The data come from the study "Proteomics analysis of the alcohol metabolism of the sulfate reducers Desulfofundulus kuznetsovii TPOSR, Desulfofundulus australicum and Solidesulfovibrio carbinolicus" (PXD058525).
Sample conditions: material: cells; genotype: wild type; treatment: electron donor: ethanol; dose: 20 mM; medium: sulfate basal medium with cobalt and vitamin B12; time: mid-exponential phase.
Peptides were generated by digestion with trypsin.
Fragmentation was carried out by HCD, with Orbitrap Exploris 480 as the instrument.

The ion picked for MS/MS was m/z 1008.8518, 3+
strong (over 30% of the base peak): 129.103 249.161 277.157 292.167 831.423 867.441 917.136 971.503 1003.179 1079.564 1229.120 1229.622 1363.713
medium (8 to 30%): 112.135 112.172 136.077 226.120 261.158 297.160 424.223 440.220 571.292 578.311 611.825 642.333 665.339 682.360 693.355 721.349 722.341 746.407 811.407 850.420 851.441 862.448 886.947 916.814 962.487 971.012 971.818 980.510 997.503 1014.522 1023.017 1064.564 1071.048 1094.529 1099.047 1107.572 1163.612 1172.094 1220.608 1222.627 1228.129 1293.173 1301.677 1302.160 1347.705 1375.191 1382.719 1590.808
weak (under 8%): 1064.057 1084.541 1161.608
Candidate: IYYKNESVSPAGSHKPNTAIPQAFYNK - 0.99
Mods: none | Elemental formula: C138H206N36O41 | Theoretical neutral mass: 3023.5141 Da | Precursor mass error: +6.4 ppm | Matched intensity: 76% | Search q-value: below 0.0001 | Protein: Tryptophan synthase beta chain (trpB, A0A4P6HJQ9) | Location: 97-123 | Residues the ladder does not order: I1-Y2, P10-H14, P16-A19, P21-Q22, N26-K27
Ions assigned: y2 +NK = 261.158; y3 +Y = 424.223; y4 +F = 571.292; y5 +A = 642.333; y7 +PQ = 867.441; y8 +I = 980.510; y12 = 1363.713; y13 2+ +K = 746.407; y18 2+ = 971.012; y19 2+ +S = 1014.522; y20 2+ +V = 1064.057; y21 2+ +S = 1107.572; y22 2+ +E = 1172.094; y23 2+ +N = 1229.120; y24 2+ +K = 1293.173; y24 3+ = 862.448; b2 +IY = 277.157; b3 +Y = 440.220; b5 +KN = 682.360; b6 +E = 811.407; b8 +SV = 997.503; b9 +S = 1084.541; b15 2+ = 831.423; b19 2+ = 1023.017; b20 2+ +I = 1079.564; b25 2+ = 1382.719; y1-H2O = 129.103; y7-NH3 = 850.420; y18-NH3 2+ = 962.487; y21-NH3 2+ = 1099.047; y23-NH3 2+ = 1220.608; b5-NH3 = 665.339; b20-NH3 2+ = 1071.048; a2 = 249.161; precursor-NH3 3+ = 1003.179; internal PQ = 226.120; internal YK = 292.167; internal PQA = 297.160; internal PAGSHK = 578.311; Imm-Y = 136.077; y20 2+ M+1 = 1064.564; y23 2+ M+1 = 1229.622